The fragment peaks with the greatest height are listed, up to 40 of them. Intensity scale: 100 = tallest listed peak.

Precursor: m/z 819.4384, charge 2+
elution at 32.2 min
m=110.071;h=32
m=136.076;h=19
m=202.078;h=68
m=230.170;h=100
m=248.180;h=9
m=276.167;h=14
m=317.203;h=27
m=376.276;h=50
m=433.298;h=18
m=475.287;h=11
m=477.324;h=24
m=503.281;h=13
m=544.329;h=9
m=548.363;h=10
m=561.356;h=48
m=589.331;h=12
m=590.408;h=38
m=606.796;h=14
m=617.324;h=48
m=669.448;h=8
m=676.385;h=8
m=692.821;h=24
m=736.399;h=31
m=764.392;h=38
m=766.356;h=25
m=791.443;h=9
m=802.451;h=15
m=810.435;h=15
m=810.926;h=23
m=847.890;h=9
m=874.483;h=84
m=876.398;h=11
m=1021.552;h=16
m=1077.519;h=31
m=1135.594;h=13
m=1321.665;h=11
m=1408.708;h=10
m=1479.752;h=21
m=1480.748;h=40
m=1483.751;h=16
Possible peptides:
* [+229.1629]-SWNFPTDQGK[+229.1629]: almost certain
PTMs: a TMT 6/10/11-plex tag on the N-terminus and a TMT 6/10/11-plex tag on K10
Monoisotopic mass: 1636.8615 Da
Precursor mass error: +0.5 ppm
Cleavages seen: 8 of 9
Observed mass: 1636.862 Da
Cleavage: one end was not made by the enzyme
Explained peaks: 230.170 cleaved tag, 317.203 b1, 376.276 y1, 433.298 y2, 475.287 a2, 503.281 b2, 544.329 y3-NH3, 561.356 y3, 589.331 a3, 617.324 b3, 676.385 y4, 736.399 a4, 764.392 b4, 810.435 parent-H2O++, 810.926 parent-NH3++, 874.483 y6, 1021.552 y7, 1077.519 b7, 1135.594 y8, 1321.665 y9

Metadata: The sample was sourced from Chryseobacterium sp. P567. Recorded for this sample: strain: WX1; material: cells; time: 24 h; medium: doxycycline degradation medium. Digestion: trypsin. Instrument and fragmentation method: Orbitrap Exploris 480, HCD.